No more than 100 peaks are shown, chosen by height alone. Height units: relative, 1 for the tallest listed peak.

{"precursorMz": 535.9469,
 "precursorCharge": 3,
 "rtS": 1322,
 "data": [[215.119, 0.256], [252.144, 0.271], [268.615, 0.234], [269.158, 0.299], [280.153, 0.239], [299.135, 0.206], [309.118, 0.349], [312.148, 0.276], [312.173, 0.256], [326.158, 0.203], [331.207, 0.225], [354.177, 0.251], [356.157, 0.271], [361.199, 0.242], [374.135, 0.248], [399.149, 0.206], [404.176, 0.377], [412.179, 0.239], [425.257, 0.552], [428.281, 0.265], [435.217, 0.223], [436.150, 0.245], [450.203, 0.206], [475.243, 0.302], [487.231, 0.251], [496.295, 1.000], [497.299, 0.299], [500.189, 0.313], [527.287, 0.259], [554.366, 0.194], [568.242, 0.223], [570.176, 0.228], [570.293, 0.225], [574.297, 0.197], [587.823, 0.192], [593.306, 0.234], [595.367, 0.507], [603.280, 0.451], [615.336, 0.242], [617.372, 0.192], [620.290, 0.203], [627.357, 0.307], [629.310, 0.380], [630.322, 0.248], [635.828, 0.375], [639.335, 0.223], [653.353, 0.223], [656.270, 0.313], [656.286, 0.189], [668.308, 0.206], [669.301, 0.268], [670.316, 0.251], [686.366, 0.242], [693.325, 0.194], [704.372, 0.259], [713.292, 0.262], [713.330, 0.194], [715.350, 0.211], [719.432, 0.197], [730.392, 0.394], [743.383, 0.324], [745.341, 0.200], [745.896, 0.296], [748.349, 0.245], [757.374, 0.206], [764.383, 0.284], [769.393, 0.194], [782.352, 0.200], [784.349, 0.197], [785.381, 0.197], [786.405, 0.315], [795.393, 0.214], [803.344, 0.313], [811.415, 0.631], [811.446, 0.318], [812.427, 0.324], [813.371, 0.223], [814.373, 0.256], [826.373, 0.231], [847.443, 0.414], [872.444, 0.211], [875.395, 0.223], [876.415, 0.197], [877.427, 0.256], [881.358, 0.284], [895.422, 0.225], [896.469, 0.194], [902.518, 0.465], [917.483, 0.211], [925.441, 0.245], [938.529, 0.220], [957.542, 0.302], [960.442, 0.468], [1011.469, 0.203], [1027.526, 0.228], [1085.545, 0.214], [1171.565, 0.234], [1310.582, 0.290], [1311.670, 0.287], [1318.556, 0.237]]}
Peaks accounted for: 312.173 = y2; 425.257 = y3; 496.295 = y4; 497.299 = y4 isotope; 595.367 = y5; 668.308 = b7; 704.372 = y13(2+); 745.896 = y14-H2O(2+); 881.358 = b9-NH3; 938.529 = y8; 1011.469 = b10
Best candidate: PTPNNGSTELVALHR (confidence 0.55); else other (confidence 0.45)
Neutral mass: 1604.819 Da

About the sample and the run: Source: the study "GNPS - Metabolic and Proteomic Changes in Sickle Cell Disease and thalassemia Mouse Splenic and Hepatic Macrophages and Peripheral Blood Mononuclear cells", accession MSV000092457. Sample from Mus musculus. Sample conditions: material: spleen macrophages; health: beta-thalassemia; genotype: Hbbth3/+ (heterozygous beta1/beta2 globin deletion). Digestion of the proteins employed trypsin. The instrument was timsTOF Pro 2.